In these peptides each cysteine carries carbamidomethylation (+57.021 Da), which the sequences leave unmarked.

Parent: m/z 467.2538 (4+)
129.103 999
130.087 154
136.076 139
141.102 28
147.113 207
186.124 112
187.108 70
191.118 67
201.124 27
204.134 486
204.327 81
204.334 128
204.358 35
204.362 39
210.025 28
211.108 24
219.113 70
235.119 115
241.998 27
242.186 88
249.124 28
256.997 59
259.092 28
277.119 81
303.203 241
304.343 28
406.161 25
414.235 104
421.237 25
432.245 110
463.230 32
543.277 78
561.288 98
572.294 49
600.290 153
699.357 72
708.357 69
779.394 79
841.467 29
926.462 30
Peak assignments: 129.103 -> y1-H2O | 130.087 -> y1-NH3 | 147.113 -> y1 | 186.124 -> y2-H2O | 187.108 -> y2-NH3 | 191.118 -> internal-FA-CO | 204.134 -> y2 | 219.113 -> internal-FA | 235.119 -> internal-PH | 242.186 -> b2 | 249.124 -> internal-FE-CO | 259.092 -> internal-EE | 277.119 -> internal-FE | 303.203 -> y3 | 406.161 -> internal-FEE | 414.235 -> y4-H2O | 421.237 -> b7++ | 432.245 -> y4 | 463.230 -> internal-PHID | 543.277 -> y5-H2O | 561.288 -> y5 | 600.290 -> internal-PHIDH | 699.357 -> internal-PHIDHV | 708.357 -> y6 | 779.394 -> y7 | 841.467 -> b7 | 926.462 -> y8
Peptide candidates:
- IKPHIDHVFAFEEVGK: 99%
Chemical formula: C88H132N22O23
Calculated mass: 1864.9836 Da
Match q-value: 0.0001
Order not fixed by the main ion series: I1-K2, P3-H7

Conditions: Enzymatic digestion was performed using trypsin. Spectra were acquired on Q Exactive.